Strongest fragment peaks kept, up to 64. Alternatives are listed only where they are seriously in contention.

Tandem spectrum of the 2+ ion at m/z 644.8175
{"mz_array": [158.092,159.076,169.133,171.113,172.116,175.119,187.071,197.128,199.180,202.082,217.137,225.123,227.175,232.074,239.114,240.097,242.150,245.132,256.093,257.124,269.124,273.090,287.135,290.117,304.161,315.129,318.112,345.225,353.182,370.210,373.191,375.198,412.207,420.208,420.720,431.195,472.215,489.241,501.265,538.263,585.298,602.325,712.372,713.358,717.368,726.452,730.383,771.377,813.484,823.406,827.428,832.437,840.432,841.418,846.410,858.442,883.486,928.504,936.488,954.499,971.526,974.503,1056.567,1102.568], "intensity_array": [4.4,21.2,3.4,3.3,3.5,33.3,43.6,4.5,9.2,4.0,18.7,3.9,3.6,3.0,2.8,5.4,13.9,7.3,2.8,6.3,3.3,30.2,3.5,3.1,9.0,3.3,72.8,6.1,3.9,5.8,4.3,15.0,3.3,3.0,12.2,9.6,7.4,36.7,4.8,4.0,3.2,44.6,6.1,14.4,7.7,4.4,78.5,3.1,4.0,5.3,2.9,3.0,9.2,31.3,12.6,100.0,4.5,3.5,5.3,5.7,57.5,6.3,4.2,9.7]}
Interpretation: DAMLQQLNAER
Certainty: 0.99
Alternative assignments: none
Elemental formula: C52H89N17O19S
Calculated monoisotopic mass: 1287.6241 Da
Error: -2.9 ppm
Explained intensity: 80%
Bond coverage: 9 of 10
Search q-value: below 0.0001
Protein match: SPFH domain/band 7 family protein (SPO2617, Q5LQ79)
Protein positions: 181-191
Observed mass: 1287.620 Da
Residues the ladder does not order: D1-A2
Peak identities:
  175.119 y1 +R
  304.161 y2 +E
  375.198 y3 +A
  489.241 y4 +N
  602.325 y5 +L
  730.383 y6 +Q
  858.442 y7 +Q
  971.526 y8 +L
  1102.568 y9 +M
  187.071 b2 +DA
  318.112 b3 +M
  431.195 b4 +L
  158.092 y1-17
  287.135 y2-17
  472.215 y4-17
  585.298 y5-17
  712.372 y6-18
  713.358 y6-17
  840.432 y7-18
  841.418 y7-17
  420.720 y7-18(2+)
  954.499 y8-17
  159.076 a2
  290.117 a3
  217.137 internal ML-28
  242.150 internal LQ
  245.132 internal ML
  257.124 internal QQ
  315.129 internal NAE
  370.210 internal LQQ
  373.191 internal MLQ

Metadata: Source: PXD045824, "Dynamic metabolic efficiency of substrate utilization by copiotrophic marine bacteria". Organisms in this study: Alteromonas macleodii and Ruegeria pomeroyi DSS-3. Sample details: strain: DSS-3; material: cells; medium: glucose + acetate. Peptides were produced with trypsin as the protease. The experiment used Orbitrap Fusion as its mass spectrometer.